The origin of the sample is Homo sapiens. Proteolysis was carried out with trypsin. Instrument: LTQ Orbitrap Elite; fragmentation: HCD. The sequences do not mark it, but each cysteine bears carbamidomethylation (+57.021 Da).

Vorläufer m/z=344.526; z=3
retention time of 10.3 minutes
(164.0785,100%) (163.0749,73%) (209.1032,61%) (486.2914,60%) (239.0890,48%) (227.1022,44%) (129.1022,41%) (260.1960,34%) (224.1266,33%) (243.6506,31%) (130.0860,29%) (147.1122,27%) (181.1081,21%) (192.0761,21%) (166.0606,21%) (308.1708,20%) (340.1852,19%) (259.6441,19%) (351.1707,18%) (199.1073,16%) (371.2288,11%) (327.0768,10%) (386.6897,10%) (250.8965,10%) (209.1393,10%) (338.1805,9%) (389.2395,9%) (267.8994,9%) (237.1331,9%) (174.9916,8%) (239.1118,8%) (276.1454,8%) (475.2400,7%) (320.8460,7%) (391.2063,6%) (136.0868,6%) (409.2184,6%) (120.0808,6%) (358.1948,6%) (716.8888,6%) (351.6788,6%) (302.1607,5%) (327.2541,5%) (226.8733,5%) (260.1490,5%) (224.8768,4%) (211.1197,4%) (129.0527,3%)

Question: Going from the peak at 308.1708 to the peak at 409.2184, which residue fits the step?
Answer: Gap: 101.0476 | Match: threonine (T) | Residue mass: 101.0477

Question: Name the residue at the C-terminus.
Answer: It is lysine (K).

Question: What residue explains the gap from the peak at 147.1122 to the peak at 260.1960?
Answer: The distance between the peaks is 113.0838, which fits the residue mass of leucine or isoleucine (L/I), 113.0841.

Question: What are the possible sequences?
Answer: AHVTHPELK - 0.99

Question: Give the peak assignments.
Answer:
147.1122	y(1)
260.1960	y(2)
389.2395	y(3)
486.2914	y(4)
243.6506	y(4)^2+
320.8460	y(8)^3+
209.1032	b(2)
308.1708	b(3)
409.2184	b(4)
386.6897	b(7)^2+
129.1022	y(1)-18
130.0860	y(1)-17
371.2288	y(3)-18
391.2063	b(4)-18
181.1081	a(2)
338.1805	internal HVT
340.1852	internal PEL
475.2400	internal HVTH